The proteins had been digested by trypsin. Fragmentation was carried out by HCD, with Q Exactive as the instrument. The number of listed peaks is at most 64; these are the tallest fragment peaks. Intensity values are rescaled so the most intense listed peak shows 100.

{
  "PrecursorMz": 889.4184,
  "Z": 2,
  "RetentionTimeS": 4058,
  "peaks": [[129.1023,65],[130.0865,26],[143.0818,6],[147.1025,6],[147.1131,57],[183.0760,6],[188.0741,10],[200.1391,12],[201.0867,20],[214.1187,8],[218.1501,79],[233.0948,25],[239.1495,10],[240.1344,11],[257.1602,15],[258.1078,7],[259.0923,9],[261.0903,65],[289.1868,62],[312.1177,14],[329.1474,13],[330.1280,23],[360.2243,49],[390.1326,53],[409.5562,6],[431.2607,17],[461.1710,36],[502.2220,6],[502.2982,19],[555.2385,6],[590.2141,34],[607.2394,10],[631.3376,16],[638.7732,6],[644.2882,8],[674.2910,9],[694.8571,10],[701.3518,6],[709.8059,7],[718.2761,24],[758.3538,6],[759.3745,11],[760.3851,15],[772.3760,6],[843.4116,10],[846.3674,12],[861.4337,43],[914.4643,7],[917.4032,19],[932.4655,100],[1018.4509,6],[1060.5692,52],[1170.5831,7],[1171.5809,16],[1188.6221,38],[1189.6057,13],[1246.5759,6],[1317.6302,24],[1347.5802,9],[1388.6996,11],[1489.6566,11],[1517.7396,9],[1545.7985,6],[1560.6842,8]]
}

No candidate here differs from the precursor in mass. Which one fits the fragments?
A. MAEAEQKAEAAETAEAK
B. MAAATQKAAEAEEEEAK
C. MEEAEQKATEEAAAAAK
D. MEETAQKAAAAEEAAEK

Candidate C: MEEAEQKATEEAAAAAK. b and y ions matched in the spectrum: 3 for A, 3 for B, 30 for C and 7 for D.

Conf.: confident, 99%
Matched peaks:
129.1023  y1-H2O
130.0865  y1-NH3
143.0818  AA internal
147.1131  y1
183.0760  EA-H2O internal
200.1391  y2-H2O
201.0867  EA internal
214.1187  AAA internal
218.1501  y2
233.0948  a2
257.1602  QK internal
258.1078  EQ internal
259.0923  EE internal
261.0903  b2
289.1868  y3
312.1177  EEA-H2O internal
329.1474  AEQ internal
330.1280  EEA internal
360.2243  y4
390.1326  b3
431.2607  y5
461.1710  b4
502.2982  y6
590.2141  b5
631.3376  y7
638.7732  b11++
674.2910  b12++
694.8571  y14++
709.8059  b13++
718.2761  b6
759.3745  y15++
760.3851  y8
843.4116  y9-H2O
846.3674  b7
861.4337  y9
914.4643  y10-H2O
917.4032  b8
932.4655  y10
1018.4509  b9
1060.5692  y11
1188.6221  y12
1347.5802  b12
1388.6996  y14
1489.6566  b14
1517.7396  y15
1560.6842  b15